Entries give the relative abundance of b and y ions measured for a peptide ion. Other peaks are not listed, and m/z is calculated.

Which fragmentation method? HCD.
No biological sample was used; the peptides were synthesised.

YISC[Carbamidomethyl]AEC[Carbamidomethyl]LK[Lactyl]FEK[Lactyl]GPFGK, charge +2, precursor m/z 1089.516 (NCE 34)
[505.28, 100][y(5)] [981.50, 74][y(8)] [448.26, 61][y(4)] [705.39, 57][y(6)] [1181.62, 39][y(9)] [277.15, 36][b(2)] [834.44, 33][y(7)] [204.13, 29][y(2)] [1294.70, 29][y(10)] [147.11, 14][y(1)]
[351.20, 10][y(3)] [364.19, 8][b(3)]

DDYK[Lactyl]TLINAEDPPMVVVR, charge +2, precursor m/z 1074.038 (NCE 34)
[797.47, 100][y(7)] [175.12, 13][y(1)] [1226.62, 12][y(11)] [1339.70, 9][y(12)] [695.29, 7][b(5)] [1112.58, 6][y(10)] [274.19, 5][y(2)] [373.26, 4][y(3)] [594.24, 4][b(4)] [472.32, 4][y(4)]
[1452.79, 3][y(13)] [1553.84, 3][y(14)] [808.37, 2][b(6)] [1041.54, 2][y(9)] [394.12, 2][b(3)] [912.50, 2][y(8)] [700.42, 2][y(6)]

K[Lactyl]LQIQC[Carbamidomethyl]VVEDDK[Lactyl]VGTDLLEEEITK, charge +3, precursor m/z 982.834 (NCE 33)
[1247.64, 100][y(11)] [442.27, 34][b(3)] [248.16, 32][y(2)] [748.37, 31][y(6)] [1346.70, 27][y(12)] [861.46, 22][y(7)] [314.21, 21][b(2)] [619.33, 17][y(5)] [147.11, 15][y(1)] [555.35, 15][b(4)]
[1089.57, 15][y(9)] [1190.62, 13][y(10)] [361.24, 11][y(3)] [974.54, 11][y(8)] [683.41, 10][b(5)] [490.29, 10][y(4)] [1546.82, 4][y(13)] [342.21, 4][b(5)^2]

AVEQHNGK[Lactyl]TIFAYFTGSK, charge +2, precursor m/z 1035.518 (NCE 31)
[773.38, 100][y(7)] [890.44, 93][b(15)^2] [147.11, 88][y(1)] [392.21, 65][y(4)] [291.17, 60][y(3)] [171.11, 53][b(2)] [821.91, 53][y(14)^2] [1297.65, 53][b(11)] [1000.00, 49][y(17)^2] [702.35, 48][y(6)]
[428.21, 46][b(4)] [565.27, 45][b(5)] [753.39, 38][y(13)^2] [920.45, 33][y(8)] [539.28, 30][y(5)] [1033.54, 30][y(9)] [234.14, 30][y(2)] [679.32, 22][b(6)] [649.33, 21][b(11)^2] [300.16, 19][b(3)]
[736.34, 15][b(7)] [936.45, 12][b(8)] [1678.82, 9][b(14)] [1391.72, 6][y(12)] [1531.75, 5][b(13)] [1770.88, 5][y(15)]

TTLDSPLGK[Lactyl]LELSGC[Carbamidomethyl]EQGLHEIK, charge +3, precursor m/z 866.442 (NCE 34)
[203.10, 100][b(2)] [526.30, 65][y(4)] [1105.04, 55][b(20)^2] [696.40, 49][y(6)] [147.11, 37][y(1)] [260.20, 30][y(2)] [389.24, 27][y(3)] [1170.56, 27][y(10)] [824.46, 20][y(7)] [953.51, 18][y(8)]
[431.21, 17][b(4)] [639.38, 10][y(5)] [985.52, 9][b(9)] [1869.94, 8][y(16)] [935.47, 8][y(16)^2] [518.25, 7][b(5)] [615.30, 4][b(6)] [585.78, 4][y(10)^2]

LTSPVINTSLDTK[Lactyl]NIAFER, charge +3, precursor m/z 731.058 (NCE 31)
[522.27, 100][y(4)] [749.39, 83][y(6)] [451.23, 44][y(3)] [175.12, 42][y(1)] [635.35, 36][y(5)] [1165.58, 33][y(9)] [1050.56, 28][y(8)] [215.14, 23][b(2)] [949.51, 20][y(7)] [304.16, 18][y(2)]
[498.29, 15][b(5)] [611.38, 13][b(6)] [302.17, 11][b(3)] [1141.61, 9][b(11)] [1278.67, 9][y(10)] [226.12, 7][y(3)^2] [525.78, 6][y(8)^2] [725.42, 6][b(7)] [826.47, 5][b(8)] [945.50, 5][y(16)^2]
[1026.58, 4][b(10)] [475.26, 4][y(7)^2] [1365.70, 3][y(11)] [913.50, 3][b(9)] [1580.79, 3][y(13)] [318.18, 2][y(5)^2] [1466.75, 2][y(12)] [847.44, 2][y(14)^2] [639.84, 1][y(10)^2] [1242.66, 1][b(12)]
[989.02, 1][y(17)^2] [1556.82, 1][b(14)]

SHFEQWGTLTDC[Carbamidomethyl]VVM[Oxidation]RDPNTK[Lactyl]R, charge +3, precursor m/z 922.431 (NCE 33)
[225.10, 100][b(2)] [687.38, 90][y(5)] [372.17, 46][b(3)] [501.21, 17][b(4)] [175.12, 15][y(1)] [629.27, 14][b(5)] [815.35, 7][b(6)] [802.41, 4][y(6)] [975.97, 3][y(16)^2] [375.24, 3][y(2)]
[973.42, 2][b(8)] [1086.50, 2][b(9)] [476.28, 1][y(3)] [590.33, 1][y(4)]